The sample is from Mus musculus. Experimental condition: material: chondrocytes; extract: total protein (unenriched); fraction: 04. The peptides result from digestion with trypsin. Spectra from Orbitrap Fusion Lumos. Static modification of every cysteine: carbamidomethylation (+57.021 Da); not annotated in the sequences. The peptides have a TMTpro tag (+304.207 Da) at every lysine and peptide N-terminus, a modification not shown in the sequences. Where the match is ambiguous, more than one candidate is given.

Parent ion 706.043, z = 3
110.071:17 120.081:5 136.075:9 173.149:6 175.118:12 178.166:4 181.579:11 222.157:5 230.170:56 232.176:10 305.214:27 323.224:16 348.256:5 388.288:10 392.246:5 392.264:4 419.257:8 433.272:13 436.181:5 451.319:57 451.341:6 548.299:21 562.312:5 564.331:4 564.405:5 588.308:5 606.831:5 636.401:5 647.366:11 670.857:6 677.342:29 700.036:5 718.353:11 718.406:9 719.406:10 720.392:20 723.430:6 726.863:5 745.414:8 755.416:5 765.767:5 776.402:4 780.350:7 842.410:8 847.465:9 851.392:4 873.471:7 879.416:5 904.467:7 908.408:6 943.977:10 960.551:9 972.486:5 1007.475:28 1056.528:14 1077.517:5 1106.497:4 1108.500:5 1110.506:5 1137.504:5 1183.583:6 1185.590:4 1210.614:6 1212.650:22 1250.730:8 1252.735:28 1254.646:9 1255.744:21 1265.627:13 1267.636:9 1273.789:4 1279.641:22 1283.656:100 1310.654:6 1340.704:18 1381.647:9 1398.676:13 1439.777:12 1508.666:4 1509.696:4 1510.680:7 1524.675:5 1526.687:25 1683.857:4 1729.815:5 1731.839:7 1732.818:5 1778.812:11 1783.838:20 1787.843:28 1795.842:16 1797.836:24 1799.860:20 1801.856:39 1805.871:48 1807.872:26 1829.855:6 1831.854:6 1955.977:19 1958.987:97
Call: QEDVGAPLEQSGQK, carrying a sodium ion in place of a proton (+21.982 Da) at an undetermined site
Est. probability: 90%
Close rivals: n/a
Protein: Epidermal growth factor receptor kinase substrate 8-like protein 2 (Eps8l2, Q99K30)
Residues: 554-567
Organism: Mus musculus
Measured neutral mass: 2115.107 Da
Peak assignments: 305.21 (intact tag), 433.27 (b1+), 451.32 (y1+), 562.31 (b2+), 606.83 (y8++), 636.40 (y3+), 670.86 (y10++), 677.34 (b3+), 700.04 (parent-H2O+++), 720.39 (y11++), 723.43 (y4+), 776.40 (b4+), 904.47 (b6+), 1212.65 (y8+), 1265.63 (b9+), 1340.70 (y10+), 1439.78 (y11+), 1683.86 (y13+)